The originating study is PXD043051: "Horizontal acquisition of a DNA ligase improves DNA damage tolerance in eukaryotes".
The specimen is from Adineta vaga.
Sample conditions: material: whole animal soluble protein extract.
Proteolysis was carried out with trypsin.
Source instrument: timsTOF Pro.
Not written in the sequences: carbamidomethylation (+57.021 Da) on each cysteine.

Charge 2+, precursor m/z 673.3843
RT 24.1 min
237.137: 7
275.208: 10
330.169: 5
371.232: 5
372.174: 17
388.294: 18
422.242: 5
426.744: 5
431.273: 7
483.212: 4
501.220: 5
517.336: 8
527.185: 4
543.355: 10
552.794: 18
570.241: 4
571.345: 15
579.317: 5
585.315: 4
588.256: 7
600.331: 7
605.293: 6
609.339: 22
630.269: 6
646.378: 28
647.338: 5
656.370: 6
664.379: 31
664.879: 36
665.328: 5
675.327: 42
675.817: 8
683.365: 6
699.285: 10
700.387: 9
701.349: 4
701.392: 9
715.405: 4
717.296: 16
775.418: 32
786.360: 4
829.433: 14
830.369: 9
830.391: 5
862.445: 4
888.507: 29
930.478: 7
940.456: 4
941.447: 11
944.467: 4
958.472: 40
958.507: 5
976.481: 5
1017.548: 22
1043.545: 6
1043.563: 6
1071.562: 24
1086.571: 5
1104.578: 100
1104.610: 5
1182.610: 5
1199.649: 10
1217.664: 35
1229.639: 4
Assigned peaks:
| m/z | ion |
|---|---|
| 275.208 | y2 +KK |
| 388.294 | y3 +L |
| 517.336 | y4 +E |
| 646.378 | y5 +E |
| 775.418 | y6 +E |
| 888.507 | y7 +L |
| 1017.548 | y8 +E |
| 1104.578 | y9 +S |
| 552.794 | y9++ |
| 1217.664 | y10 +I |
| 609.339 | y10++ |
| 571.345 | b5 |
| 700.387 | b6 +E |
| 829.433 | b7 +E |
| 958.472 | b8 +E |
| 1071.562 | b9 +L |
| 1199.649 | b10 +K |
| 600.331 | b10++ |
| 1086.571 | y9-H2O |
| 683.365 | b6-NH3 |
| 940.456 | b8-H2O |
| 941.447 | b8-NH3 |
| 543.355 | a5 |
| 930.478 | a8 |
| 1043.563 | a9 |
| 664.379 | precursor-H2O++ |
| 664.879 | precursor-NH3++ |
| 330.169 | int ISE |
| 371.232 | int ELK |
| 372.174 | int ELE |
| 501.220 | int ELEE |
Proposed peptide: KISELEEELKK
Confidence: 0.99
Formula: C59H104N14O21; Theoretical neutral mass: 1344.7500 Da; Intensity explained: 72%; Bonds covered: 10 of 10; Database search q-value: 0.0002; Residues the ladder does not order: none